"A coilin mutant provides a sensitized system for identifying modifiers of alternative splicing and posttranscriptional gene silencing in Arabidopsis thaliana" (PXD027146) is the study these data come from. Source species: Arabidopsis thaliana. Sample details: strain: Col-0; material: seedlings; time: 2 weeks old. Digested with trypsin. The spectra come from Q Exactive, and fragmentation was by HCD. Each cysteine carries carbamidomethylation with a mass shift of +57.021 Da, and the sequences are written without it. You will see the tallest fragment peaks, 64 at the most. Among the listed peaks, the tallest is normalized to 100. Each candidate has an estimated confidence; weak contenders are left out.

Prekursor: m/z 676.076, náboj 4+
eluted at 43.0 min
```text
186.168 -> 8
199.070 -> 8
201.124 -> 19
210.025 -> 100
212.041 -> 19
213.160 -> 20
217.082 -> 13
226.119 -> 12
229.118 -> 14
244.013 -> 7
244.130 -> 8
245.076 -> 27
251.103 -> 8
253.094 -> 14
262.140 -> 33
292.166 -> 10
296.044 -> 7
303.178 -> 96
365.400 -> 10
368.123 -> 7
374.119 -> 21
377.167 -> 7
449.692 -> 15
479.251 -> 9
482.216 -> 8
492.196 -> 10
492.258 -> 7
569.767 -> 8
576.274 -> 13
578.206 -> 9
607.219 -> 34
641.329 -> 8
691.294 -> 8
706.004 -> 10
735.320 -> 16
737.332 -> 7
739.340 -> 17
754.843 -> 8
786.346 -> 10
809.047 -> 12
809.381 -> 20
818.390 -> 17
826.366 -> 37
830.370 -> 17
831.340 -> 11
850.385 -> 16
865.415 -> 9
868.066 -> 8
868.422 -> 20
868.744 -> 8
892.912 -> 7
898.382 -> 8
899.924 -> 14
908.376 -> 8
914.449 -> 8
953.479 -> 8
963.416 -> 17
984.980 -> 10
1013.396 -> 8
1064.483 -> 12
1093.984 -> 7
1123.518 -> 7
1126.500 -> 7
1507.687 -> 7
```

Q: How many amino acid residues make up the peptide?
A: 24 residues.

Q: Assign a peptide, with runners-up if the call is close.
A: VLDEEFGIVKGTM[+15.9949]TTTHSYTGDQR - 99%

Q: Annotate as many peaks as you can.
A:
- 213.16: b2+
- 303.18: y2+
- 374.12: internal DEE
- 482.22: y8++
- 576.27: y5+
- 706.00: y19+++
- 739.34: y6+
- 786.35: y14++
- 818.39: y15-CH4SO++
- 826.37: y7+
- 830.37: y22+++
- 850.39: y15++
- 868.07: y23+++
- 899.92: y16++
- 963.42: y8+
- 984.98: y18++
- 1064.48: y9+

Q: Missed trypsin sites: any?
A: 1; cleavage was missed after K10.

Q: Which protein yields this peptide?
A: Glyceraldehyde-3-phosphate dehydrogenase GAPB, chloroplastic (GAPB, P25857), residues 246 to 269 (not unique: other genes encoding it, 2).

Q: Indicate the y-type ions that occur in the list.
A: y2, y5, y6, y7, y8, y9, y14, y15, y16, y18, y19, y22 and y23.

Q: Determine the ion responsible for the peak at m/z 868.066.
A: The ion observed at m/z 868.066 is y23+++. It represents the last 23 residues (LDEEFGIVKGTMTTTHSYTGDQR), charge 3+.